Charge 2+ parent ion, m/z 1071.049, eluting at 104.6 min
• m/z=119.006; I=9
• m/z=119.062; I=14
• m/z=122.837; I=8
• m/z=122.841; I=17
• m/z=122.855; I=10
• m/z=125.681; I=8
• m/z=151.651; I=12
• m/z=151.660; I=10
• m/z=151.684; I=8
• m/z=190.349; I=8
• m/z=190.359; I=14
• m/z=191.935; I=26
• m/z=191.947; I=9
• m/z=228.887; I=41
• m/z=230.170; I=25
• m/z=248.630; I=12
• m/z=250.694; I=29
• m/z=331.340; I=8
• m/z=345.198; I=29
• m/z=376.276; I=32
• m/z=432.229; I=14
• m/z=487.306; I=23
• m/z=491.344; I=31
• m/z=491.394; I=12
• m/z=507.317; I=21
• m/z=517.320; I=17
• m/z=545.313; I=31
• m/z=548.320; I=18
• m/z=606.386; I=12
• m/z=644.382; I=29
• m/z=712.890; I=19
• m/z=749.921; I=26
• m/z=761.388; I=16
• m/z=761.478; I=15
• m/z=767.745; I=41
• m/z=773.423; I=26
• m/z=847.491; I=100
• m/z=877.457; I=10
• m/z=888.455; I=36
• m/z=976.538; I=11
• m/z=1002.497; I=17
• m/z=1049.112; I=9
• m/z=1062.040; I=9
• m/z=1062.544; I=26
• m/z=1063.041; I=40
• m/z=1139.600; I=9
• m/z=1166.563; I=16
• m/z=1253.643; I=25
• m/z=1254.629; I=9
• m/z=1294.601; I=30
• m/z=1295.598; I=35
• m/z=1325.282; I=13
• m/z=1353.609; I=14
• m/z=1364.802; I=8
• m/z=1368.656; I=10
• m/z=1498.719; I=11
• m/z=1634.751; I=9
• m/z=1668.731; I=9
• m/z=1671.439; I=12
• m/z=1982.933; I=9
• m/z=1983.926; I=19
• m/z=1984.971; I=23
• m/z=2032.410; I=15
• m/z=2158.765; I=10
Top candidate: [TMT6plex]-DSLVEDNYEPGSVMK[TMT6plex] (firm)
Modified residues: a TMT 6/10/11-plex tag on the N-terminus and a TMT 6/10/11-plex tag on K15; Intensity explained: 42%; Backbone bonds with an ion: 12 of 14; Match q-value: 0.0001; Measured neutral mass: 2140.083 Da
Ion assignments:
m/z 376.276: y1
m/z 507.317: y2
m/z 606.386: y3
m/z 847.491: y6
m/z 976.538: y7
m/z 1139.600: y8
m/z 1253.643: y9
m/z 1368.656: y10
m/z 345.198: b1
m/z 432.229: b2
m/z 545.313: b3
m/z 644.382: b4
m/z 773.423: b5
m/z 888.455: b6
m/z 1002.497: b7
m/z 1294.601: b9
m/z 517.320: a3
m/z 1062.040: precursor-H2O++
m/z 230.170: intact tag
m/z 1295.598: b9 iso1

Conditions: The sample originates from Lacticaseibacillus rhamnosus. Recorded for this sample: strain: BS-Pro-8 (KCTC 15876BP); material: bacterial vesicles (extracellular vesicles and cell-derived vesicles, pooled); method: TMT 6-plex, nano-LC C18, Orbitrap Exploris 480; tmt channels: extracellular vesicles and cell-derived vesicles. The peptides come from proteins digested with trypsin. Fragmentation was done with HCD.